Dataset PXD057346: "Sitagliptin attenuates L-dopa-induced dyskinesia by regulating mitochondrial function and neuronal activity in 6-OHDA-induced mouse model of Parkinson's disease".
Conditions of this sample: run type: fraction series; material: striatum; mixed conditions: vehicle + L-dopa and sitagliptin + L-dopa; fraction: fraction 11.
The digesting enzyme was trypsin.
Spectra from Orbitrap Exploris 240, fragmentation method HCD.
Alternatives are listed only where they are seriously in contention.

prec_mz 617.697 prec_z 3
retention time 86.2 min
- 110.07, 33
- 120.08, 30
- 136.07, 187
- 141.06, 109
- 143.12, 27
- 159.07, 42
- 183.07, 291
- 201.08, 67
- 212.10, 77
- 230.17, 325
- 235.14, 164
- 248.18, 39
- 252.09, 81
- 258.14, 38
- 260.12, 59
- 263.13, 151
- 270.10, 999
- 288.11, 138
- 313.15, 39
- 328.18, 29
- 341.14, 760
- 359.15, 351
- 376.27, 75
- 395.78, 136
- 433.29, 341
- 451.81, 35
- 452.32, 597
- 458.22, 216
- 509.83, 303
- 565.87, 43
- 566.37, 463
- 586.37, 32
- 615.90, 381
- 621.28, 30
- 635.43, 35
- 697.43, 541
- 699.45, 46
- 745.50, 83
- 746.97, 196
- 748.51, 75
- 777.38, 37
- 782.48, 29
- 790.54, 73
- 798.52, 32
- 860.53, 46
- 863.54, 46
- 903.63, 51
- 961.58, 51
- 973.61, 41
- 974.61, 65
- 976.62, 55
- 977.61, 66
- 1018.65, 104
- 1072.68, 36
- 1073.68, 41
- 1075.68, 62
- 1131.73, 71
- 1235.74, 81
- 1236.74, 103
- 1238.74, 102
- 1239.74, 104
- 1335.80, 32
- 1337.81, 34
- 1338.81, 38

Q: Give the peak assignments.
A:
* 376.27 = y1
* 433.29 = y2
* 790.54 = y3
* 395.78 = y3^2
* 903.63 = y4
* 452.32 = y4^2
* 1018.65 = y5
* 509.83 = y5^2
* 1131.73 = y6
* 566.37 = y6^2
* 615.90 = y7^2
* 697.43 = y8^2
* 746.97 = y9^2
* 782.48 = y10^2
* 201.08 = b2
* 288.11 = b3
* 359.15 = b4
* 458.22 = b5
* 621.28 = b6
* 183.07 = b2-H2O
* 270.10 = b3-H2O
* 341.14 = b4-H2O
* 260.12 = a3
* 141.06 = internal AS-H2O
* 159.07 = internal AS
* 235.14 = internal VY-CO
* 258.14 = internal SAV
* 263.13 = internal VY
* 328.18 = internal VLD
* 586.37 = internal DLK[TMT6plex]
* 699.45 = internal LDLK[TMT6plex]
* 136.07 = imm Y
* 230.17 = cleaved tag

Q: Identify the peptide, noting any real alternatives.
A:
- [Acetyl]-SASAVYVLDLK[TMT6plex]GK[TMT6plex] [high]

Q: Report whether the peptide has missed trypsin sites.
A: Uncut after K11; total 1.

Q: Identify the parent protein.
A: AP-1 complex subunit mu-1 (Ap1m1, P35585), residues 2 to 14.